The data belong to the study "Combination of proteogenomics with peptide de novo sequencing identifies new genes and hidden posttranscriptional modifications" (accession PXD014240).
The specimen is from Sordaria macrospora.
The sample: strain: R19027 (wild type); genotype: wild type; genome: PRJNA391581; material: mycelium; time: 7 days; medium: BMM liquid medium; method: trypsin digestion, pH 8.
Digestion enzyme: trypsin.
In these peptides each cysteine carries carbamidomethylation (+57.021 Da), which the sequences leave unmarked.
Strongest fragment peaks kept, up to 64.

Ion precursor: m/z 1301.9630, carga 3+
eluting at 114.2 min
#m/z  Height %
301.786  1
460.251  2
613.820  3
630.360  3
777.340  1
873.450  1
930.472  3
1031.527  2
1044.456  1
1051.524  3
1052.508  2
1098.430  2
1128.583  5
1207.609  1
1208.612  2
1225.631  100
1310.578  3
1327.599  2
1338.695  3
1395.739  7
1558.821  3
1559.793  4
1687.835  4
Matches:
1. QKDQGDDEAQLVDESFLNALEYGLPPTGGWGLGIDR: probable, 90%
Modified residues: none; Share of listed intensity explained: 91%; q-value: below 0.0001; Source protein: lysine--tRNA ligase (SMACR_01083, A0A8S8ZWU0); Location: 534-569; Species: Sordaria macrospora
Peak labels: 1225.631 (y12) | 1395.739 (y14) | 1128.583 (y11) | 1687.835 (y16) | 1558.821 (y15) | 1338.695 (y13) | 930.472 (y9) | 1310.578 (b12-NH3) | 630.360 (y6) | 1031.527 (y10) | 460.251 (y4) | 1098.430 (b10-NH3) | 1327.599 (b12) | 1208.612 (y12-NH3) | 1207.609 (y12-H2O) | 873.450 (y8) | 777.340 (b14-H2O++)